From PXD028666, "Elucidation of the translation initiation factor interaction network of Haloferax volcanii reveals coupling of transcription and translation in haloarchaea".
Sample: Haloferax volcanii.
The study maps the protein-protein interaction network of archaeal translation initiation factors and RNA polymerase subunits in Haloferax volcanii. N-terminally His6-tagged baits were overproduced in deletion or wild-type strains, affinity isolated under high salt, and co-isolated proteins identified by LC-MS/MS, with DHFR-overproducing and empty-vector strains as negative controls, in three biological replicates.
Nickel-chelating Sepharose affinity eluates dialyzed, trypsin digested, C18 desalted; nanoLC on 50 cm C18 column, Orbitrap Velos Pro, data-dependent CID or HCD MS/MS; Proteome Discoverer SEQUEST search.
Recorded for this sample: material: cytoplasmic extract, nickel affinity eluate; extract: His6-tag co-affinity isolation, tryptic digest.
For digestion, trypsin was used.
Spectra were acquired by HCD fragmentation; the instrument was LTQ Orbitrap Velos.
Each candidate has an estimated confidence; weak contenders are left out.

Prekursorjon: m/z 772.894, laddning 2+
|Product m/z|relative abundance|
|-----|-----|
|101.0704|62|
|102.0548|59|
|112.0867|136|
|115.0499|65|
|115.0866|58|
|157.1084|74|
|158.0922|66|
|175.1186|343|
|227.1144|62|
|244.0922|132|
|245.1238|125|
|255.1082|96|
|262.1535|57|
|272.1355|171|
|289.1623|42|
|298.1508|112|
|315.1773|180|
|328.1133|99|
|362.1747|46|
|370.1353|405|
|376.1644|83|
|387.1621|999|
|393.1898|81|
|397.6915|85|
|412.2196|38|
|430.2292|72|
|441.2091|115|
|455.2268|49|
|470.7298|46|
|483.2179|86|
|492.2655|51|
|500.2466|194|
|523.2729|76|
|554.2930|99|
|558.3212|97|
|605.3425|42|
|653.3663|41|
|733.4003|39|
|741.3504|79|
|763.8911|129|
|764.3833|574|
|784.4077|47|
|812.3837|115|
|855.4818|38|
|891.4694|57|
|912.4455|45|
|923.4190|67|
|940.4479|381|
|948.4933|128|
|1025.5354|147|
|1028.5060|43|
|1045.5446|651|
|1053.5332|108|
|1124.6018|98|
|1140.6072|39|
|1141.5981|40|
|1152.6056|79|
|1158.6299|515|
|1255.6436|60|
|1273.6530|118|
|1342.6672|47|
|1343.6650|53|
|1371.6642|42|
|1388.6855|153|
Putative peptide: RDDLPGSAQIVMSR (confidence 99%)
PTMs: none
Chemical formula: C63H109N21O22S
Theoretical neutral mass: 1543.7777 Da
Bond coverage: 13 of 13
Termini: one end was not made by the enzyme
Identified fragments:
m/z 101.0704: Imm-Q
m/z 112.0867: Imm-R-NH3
m/z 157.1084: y1-H2O
m/z 158.0922: y1-NH3
m/z 175.1186: y1
m/z 245.1238: y2-NH3
m/z 255.1082: b2-NH3
m/z 262.1535: y2
m/z 272.1355: b2
m/z 362.1747: b7-H2O++
m/z 370.1353: b3-NH3
m/z 376.1644: y3-NH3
m/z 387.1621: b3
m/z 393.1898: y3
m/z 397.6915: b8-H2O++
m/z 441.2091: internal PGSAQ
m/z 470.7298: b9++
m/z 483.2179: b4-NH3
m/z 492.2655: y4
m/z 500.2466: b4
m/z 523.2729: y10++
m/z 554.2930: internal PGSAQI
m/z 605.3425: y5
m/z 733.4003: y6
m/z 741.3504: b7
m/z 763.8911: precursor-H2O++
m/z 764.3833: precursor-NH3++
m/z 812.3837: b8
m/z 891.4694: y8
m/z 923.4190: b9-NH3
m/z 940.4479: b9
m/z 948.4933: y9
m/z 1025.5354: a10
m/z 1028.5060: y10-NH3
m/z 1045.5446: y10
m/z 1053.5332: b10
m/z 1124.6018: a11
m/z 1140.6072: y11-H2O
m/z 1141.5981: y11-NH3
m/z 1152.6056: b11
m/z 1158.6299: y11
m/z 1255.6436: y12-H2O
m/z 1273.6530: y12
m/z 1371.6642: y13-NH3
m/z 1388.6855: y13